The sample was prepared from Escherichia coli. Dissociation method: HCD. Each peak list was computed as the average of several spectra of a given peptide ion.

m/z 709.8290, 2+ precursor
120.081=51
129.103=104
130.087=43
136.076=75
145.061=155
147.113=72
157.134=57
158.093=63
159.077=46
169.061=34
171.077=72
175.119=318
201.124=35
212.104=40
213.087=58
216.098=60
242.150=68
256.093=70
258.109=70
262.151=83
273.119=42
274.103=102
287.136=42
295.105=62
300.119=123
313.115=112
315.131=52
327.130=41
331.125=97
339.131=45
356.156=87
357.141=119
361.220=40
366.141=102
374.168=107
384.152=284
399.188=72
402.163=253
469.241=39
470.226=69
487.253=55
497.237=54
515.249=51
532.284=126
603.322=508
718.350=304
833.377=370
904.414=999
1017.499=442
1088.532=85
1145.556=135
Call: SGEGAIADDAGNVSR - 99%
Modifications: none
Molecular formula: C55H91N19O25
Calculated monoisotopic mass: 1417.6433 Da
Bonds covered: 12 of 14
Labelled peaks: 145.06: b2, 158.09: y1-NH3, 175.12: y1, 242.15: internal GAI, 256.09: b3-H2O, 258.11: internal EGA, 262.15: y2, 274.10: b3, 313.12: b4-H2O, 315.13: internal GEGA, 331.13: b4, 361.22: y3, 374.17: a5, 384.15: b5-H2O, 402.16: b5, 487.25: a6, 497.24: b6-H2O, 515.25: b6, 532.28: y5, 603.32: y6, 718.35: y7, 833.38: y8, 904.41: y9, 1017.50: y10, 1088.53: y11, 1145.56: y12